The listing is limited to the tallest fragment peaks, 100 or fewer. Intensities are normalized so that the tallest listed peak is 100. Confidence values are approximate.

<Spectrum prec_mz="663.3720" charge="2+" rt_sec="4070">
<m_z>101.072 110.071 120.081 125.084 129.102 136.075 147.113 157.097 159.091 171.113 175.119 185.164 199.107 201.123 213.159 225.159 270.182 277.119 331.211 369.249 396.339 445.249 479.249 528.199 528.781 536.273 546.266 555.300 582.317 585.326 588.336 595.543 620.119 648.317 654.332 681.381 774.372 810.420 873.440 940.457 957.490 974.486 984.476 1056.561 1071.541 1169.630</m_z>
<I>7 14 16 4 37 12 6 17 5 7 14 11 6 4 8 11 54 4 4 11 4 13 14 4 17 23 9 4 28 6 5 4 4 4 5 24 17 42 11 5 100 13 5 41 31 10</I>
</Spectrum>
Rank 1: GVLVFEVHNGVR (high)
Chemical formula: C60H96N18O16; Calculated mass: 1324.7252 Da; Precursor error: +3.2 ppm; Protein's organism: Homo sapiens; Precursor neutral mass: 1324.729 Da
What each peak is:
y(8)	957.490
b(3)	270.182
y(7)	810.420
y(9)	1056.561
a(2)	129.102
y(5)	582.317
y(6)	681.381
y(9)^2+	528.781
b(2)	157.097
imm. F	120.081
y(8)^2+	479.249
imm. H	110.071
y(1)	175.119
y(4)	445.249
b(4)	369.249
VL-28 internal	185.164
y(10)	1169.630
VL internal	213.159
y(10)^2+	585.326
y(8)-17	940.457
FE internal	277.119
y(3)	331.211

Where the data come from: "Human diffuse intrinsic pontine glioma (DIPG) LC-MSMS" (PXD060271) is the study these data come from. The sample was obtained from Homo sapiens. The peptides result from digestion with trypsin. Measured on Q Exactive HF (HCD).